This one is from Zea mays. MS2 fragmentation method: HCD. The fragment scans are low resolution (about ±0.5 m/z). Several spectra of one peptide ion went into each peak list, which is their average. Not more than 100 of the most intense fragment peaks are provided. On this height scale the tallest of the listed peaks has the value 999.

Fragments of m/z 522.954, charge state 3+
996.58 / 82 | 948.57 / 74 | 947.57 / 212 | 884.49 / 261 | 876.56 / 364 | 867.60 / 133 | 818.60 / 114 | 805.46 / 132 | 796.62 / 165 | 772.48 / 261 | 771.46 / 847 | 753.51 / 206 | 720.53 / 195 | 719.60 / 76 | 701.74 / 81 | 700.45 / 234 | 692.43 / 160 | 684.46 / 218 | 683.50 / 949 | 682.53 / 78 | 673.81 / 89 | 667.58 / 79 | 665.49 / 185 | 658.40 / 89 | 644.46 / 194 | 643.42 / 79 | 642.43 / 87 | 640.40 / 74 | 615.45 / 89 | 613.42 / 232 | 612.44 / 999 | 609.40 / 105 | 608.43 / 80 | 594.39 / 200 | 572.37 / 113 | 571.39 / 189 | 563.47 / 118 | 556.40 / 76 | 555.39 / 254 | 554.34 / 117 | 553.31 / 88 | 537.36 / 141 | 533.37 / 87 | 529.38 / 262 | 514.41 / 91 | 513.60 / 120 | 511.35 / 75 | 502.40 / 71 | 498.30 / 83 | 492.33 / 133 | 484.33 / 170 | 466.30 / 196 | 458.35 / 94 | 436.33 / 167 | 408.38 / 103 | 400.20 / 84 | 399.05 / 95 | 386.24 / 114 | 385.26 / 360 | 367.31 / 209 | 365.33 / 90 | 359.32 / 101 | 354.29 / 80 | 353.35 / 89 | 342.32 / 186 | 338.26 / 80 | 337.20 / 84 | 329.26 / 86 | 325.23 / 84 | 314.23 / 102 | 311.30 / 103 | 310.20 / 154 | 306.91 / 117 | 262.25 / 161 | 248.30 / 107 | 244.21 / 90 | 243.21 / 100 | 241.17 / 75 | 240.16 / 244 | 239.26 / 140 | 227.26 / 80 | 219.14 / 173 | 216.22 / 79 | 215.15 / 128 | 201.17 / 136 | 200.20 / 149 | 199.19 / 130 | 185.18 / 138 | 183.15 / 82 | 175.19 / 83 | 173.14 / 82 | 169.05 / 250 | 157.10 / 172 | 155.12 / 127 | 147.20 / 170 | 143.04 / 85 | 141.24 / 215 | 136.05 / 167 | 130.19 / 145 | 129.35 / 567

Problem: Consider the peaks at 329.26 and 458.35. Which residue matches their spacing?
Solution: The spacing comes out at 129.09. That corresponds to glutamate (E), residue mass 129.04.

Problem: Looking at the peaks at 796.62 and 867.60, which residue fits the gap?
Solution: The residue matching the gap of 70.98 is alanine (A), residue mass 71.04.

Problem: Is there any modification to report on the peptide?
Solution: Negative.

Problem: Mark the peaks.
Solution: 147.20 y1, 248.30 y2, 385.26 y3, 484.33 y4, 555.39 y5, 612.44 y6, 683.50 y7, 342.32 y7^2, 796.62 y8, 399.05 y8^2, 867.60 y9, 996.58 y10, 200.20 b2, 329.26 b3, 458.35 b4, 571.39 b5, 700.45 b6, 771.46 b7, 884.49 b8, 367.31 y3-H2O, 466.30 y4-H2O, 537.36 y5-H2O, 594.39 y6-H2O, 183.15 b2-NH3, 554.34 b5-NH3, 682.53 b6-H2O, 556.40 y5 M+1, 613.42 y6 M+1, 772.48 b7 M+1

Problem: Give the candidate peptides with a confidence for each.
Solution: AKEEIEALAGAVHTK (secure, 99%)